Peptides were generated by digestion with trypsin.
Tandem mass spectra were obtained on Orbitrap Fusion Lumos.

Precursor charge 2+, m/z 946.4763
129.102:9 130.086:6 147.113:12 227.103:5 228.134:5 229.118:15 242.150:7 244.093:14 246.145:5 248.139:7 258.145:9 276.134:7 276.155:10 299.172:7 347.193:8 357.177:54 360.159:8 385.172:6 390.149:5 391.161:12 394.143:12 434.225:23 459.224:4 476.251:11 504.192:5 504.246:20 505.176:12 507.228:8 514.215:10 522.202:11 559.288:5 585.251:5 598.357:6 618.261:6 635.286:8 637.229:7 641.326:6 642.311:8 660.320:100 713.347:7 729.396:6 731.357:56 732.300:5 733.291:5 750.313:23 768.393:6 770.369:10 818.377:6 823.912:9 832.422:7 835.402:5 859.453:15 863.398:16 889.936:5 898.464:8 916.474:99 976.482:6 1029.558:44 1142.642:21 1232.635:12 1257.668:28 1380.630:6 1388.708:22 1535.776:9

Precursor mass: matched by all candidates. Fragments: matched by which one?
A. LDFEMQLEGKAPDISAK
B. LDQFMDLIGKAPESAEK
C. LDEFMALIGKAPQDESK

Candidate B: LDQFMDLIGKAPESAEK. Matches among the b and y ions: 4 for A, 24 for B and 4 for C.

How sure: 99%
Assignments: 129.102 [y1-H2O], 130.086 [y1-NH3], 147.113 [y1], 227.103 [PE internal], 229.118 [b2], 244.093 [DQ internal], 248.139 [QF-CO internal], 258.145 [y2-H2O], 276.134 [QF internal], 276.155 [y2], 347.193 [y3], 357.177 [b3], 360.159 [MDL internal], 385.172 [APES internal], 391.161 [DQF internal], 394.143 [FMD internal], 434.225 [y4], 476.251 [a4], 504.246 [b4], 507.228 [FMDL internal], 514.215 [PESAE internal], 522.202 [DQFM internal], 618.261 [b5-NH3], 635.286 [b5], 642.311 [y6-H2O], 660.320 [y6], 713.347 [y7-H2O], 731.357 [y7], 732.300 [b6-H2O], 733.291 [b6-NH3], 750.313 [b6], 768.393 [y14²⁺], 823.912 [y15-NH3²⁺], 832.422 [y15²⁺], 835.402 [a7], 859.453 [y8], 863.398 [b7], 889.936 [y16²⁺], 898.464 [y9-H2O], 916.474 [y9], 976.482 [b8], 1029.558 [y10], 1142.642 [y11], 1232.635 [b11], 1257.668 [y12], 1388.708 [y13], 1535.776 [y14]